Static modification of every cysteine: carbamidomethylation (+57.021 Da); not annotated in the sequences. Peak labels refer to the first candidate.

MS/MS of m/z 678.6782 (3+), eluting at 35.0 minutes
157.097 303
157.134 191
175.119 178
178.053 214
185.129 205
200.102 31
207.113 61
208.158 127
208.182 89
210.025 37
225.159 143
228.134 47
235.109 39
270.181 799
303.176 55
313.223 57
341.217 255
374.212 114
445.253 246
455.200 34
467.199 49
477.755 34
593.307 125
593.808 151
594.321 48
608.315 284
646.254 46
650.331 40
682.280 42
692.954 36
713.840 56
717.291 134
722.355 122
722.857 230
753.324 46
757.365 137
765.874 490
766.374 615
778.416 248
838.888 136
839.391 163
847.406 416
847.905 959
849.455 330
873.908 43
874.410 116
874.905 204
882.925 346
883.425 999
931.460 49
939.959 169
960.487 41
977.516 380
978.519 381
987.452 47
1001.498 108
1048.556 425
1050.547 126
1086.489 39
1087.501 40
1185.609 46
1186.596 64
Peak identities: 175.12: y1 +R | 303.18: y2 +Q | 374.21: y3 +A | 445.25: y4 +A | 608.32: y5 +Y | 778.42: y7 +VA | 849.46: y8 +A | 977.52: y9 +Q | 1048.56: y10 +A | 1185.61: y11 +H | 593.31: y11++ | 650.33: y12++ +N | 722.36: y14++ +SG | 765.87: y15++ +S | 847.41: y16++ +Y | 882.93: y17++ +A | 157.10: b2 +GV | 270.18: b3 +I | 341.22: b4 +A | 960.49: y9-NH3 | 713.84: y14-NH3++ | 757.37: y15-NH3++ | 838.89: y16-NH3++ | 873.91: y17-H2O++ | 874.41: y17-NH3++ | 313.22: a4 | 157.13: IA-CO internal | 185.13: IA internal | 200.10: AQ internal | 207.11: AY-CO internal | 235.11: AY internal | 593.81: y11++ isotope | 766.37: y15++ isotope | 839.39: y16-NH3++ isotope | 874.91: y17-NH3++ isotope | 978.52: y9 isotope
Suggested sequence: GVIAYSSGNHAQAVAYAAQR, confident, 99%
Modifications: none
Elemental formula: C88H136N28O28
Error: +2.4 ppm
Measured neutral mass: 2033.013 Da

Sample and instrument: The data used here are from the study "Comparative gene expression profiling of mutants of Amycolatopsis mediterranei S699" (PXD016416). Sample: Amycolatopsis mediterranei S699. The digesting enzyme was trypsin. Instrument for these spectra: Q Exactive.